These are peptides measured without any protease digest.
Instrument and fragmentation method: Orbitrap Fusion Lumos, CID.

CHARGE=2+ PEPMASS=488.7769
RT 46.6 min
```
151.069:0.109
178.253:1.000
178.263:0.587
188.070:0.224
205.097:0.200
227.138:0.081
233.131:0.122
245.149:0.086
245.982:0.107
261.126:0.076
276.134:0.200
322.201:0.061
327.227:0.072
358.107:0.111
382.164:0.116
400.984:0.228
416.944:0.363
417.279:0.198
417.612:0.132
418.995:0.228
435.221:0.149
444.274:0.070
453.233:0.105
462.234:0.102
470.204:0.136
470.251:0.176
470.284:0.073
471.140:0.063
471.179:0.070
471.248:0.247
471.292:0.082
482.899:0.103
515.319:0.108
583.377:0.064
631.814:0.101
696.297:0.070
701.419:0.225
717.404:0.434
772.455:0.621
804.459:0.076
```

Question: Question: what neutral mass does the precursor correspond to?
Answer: By the relation M = (m/z − 1.00728) × 2, M is 975.539 Da.

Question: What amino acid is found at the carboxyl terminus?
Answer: Tryptophan, symbol W.

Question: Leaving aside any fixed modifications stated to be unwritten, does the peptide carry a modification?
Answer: The answer is no.

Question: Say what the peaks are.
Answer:
205.097 y1 +W
276.134 y2 +A
462.234 y4 +SV
804.459 y7 +KIT
515.319 b5
701.419 b7 +SV
772.455 b8 +A

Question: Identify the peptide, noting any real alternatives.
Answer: {"TAKITSVAW": "99%"}

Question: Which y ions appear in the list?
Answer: y1, y2, y4 and y7.

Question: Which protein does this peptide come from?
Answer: Gem-associated protein 5 (GEMIN5, Q8TEQ6), residues 639 to 647.

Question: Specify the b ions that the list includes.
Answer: b5, b7 and b8.

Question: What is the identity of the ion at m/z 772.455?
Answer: m/z 772.455 is b8: the first 8 residues (TAKITSVA), charge 1+.